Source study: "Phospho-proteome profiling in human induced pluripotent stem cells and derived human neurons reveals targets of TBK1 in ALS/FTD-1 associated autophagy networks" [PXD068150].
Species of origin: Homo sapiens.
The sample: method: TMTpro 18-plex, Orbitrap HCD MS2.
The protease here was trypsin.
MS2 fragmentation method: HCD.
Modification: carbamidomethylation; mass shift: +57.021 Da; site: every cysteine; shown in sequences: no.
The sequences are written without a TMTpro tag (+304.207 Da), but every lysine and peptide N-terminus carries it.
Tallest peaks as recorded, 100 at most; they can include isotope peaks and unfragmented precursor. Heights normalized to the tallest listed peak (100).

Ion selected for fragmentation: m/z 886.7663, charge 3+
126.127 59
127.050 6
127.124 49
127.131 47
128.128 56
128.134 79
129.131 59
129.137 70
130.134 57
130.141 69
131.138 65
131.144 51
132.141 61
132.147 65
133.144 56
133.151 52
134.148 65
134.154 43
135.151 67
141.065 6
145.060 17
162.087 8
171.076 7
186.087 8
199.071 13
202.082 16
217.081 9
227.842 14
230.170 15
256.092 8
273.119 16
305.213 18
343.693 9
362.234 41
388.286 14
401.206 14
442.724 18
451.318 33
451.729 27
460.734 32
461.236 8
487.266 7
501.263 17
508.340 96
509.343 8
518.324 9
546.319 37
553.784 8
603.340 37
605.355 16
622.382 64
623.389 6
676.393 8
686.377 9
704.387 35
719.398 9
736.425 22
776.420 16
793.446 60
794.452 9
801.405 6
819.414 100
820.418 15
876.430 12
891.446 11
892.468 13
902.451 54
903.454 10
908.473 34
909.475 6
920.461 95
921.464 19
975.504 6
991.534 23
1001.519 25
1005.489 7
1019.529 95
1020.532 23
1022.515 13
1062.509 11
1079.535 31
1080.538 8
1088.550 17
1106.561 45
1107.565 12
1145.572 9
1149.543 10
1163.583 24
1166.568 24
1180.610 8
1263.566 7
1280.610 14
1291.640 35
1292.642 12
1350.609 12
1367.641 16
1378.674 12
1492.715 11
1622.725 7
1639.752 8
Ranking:
1. GPSGTDTVSGQSNSGNN[Deamidated]GNNGK 99%
Monoisotopic mass: 2657.2774 Da
Error: -0.1 ppm
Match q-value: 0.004
Protein: Trinucleotide repeat-containing gene 6B protein (TNRC6B, Q9UPQ9)
Protein positions: 430-451
Observed mass: 2657.277 Da
Residues the ladder does not order: P2-S3
Peak assignments:
  451.318 y1 +K
  508.340 y2 +G
  622.382 y3 +N
  736.425 y4 +N
  793.446 y5 +G
  908.473 y6 +N[Deamidated]
  1022.515 y7 +N
  1079.535 y8 +G
  1166.568 y9 +S
  1280.610 y10 +N
  1367.641 y11 +S
  1639.752 y14 +SGQ
  362.234 b1 +G
  546.319 b3 +PS
  603.340 b4 +G
  704.387 b5 +T
  819.414 b6 +D
  920.461 b7 +T
  1019.529 b8 +V
  1106.561 b9 +S
  1163.583 b10 +G
  1291.640 b11 +Q
  1378.674 b12 +S
  1492.715 b13 +N
  605.355 y3-NH3
  719.398 y4-NH3
  776.420 y5-NH3
  891.446 y6-NH3
  1005.489 y7-NH3
  1062.509 y8-NH3
  1149.543 y9-NH3
  1350.609 y11-NH3
  1622.725 y14-NH3
  686.377 b5-H2O
  801.405 b6-H2O
  902.451 b7-H2O
  1001.519 b8-H2O
  1088.550 b9-H2O
  1145.572 b10-H2O
  518.324 a3
  676.393 a5
  892.468 a7
  991.534 a8
  127.050 SG-H2O internal
  145.060 SG internal
  186.087 GQ internal
  199.071 TD-H2O internal
  202.082 SN internal
  217.081 TD internal
  273.119 SGQ internal
  305.213 whole tag
  126.127 reporter ion
  127.124 reporter ion
  127.131 reporter ion
  128.128 reporter ion
  128.134 reporter ion
  129.131 reporter ion
  129.137 reporter ion
  130.134 reporter ion
  130.141 reporter ion
  131.138 reporter ion
  131.144 reporter ion
  132.141 reporter ion
  132.147 reporter ion
  133.144 reporter ion
  133.151 reporter ion
  134.148 reporter ion
  134.154 reporter ion
  135.151 reporter ion
  509.343 y2 iso1
  623.389 y3 iso1
  794.452 y5 iso1
  820.418 b6 iso1
  903.454 b7-H2O iso1
  909.475 y6 iso1
  921.464 b7 iso1
  1020.532 b8 iso1
  1080.538 y8 iso1
  1107.565 b9 iso1
  1292.642 b11 iso1